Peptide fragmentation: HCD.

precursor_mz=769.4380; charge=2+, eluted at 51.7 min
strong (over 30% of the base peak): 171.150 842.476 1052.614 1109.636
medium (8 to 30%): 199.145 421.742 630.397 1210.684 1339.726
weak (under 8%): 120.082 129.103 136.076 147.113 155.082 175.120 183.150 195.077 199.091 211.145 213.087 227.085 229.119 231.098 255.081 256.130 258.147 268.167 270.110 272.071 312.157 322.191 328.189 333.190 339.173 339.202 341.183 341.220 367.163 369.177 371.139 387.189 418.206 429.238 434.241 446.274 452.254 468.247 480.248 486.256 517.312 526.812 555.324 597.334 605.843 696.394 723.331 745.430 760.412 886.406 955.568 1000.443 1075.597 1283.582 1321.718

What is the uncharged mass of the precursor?
1536.861 Da, the result of (m/z minus 1.00728) times 2.

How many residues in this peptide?
Peptide length = 15 residues.

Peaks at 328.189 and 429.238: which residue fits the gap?
Delta = 101.049; match: threonine (T) (residue mass 101.048).

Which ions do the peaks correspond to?
y1+ +R = 175.120 | y3+ +GT = 333.190 | y4+ +L = 446.274 | y5+ +A = 517.312 | y6+ +L = 630.397 | y7+ +D = 745.430 | y8+ +P = 842.476 | y8++ = 421.742 | y9+ +L = 955.568 | y10+ +P = 1052.614 | y10++ = 526.812 | y11+ +G = 1109.636 | y11++ = 555.324 | y12+ +T = 1210.684 | y12++ = 605.843 | y13+ +E = 1339.726 | b2+ +VV = 199.145 | b3+ +E = 328.189 | b4+ +T = 429.238 | b5+ +G = 486.256 | b7+ +PL = 696.394 | y12-NH3++ = 597.334 | y13-H2O+ = 1321.718 | b5-H2O+ = 468.247 | a2+ = 171.150 | int GP = 155.082 | int PL-CO = 183.150 | int PL = 211.145 | int PD = 213.087 | int VE = 229.119 | int ET = 231.098 | int TGP = 256.130 | int GPL = 268.167 | int VETG = 387.189

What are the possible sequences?
#1 VVETGPLPDLALGTR: 99%

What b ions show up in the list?
b2, b3, b4, b5 and b7.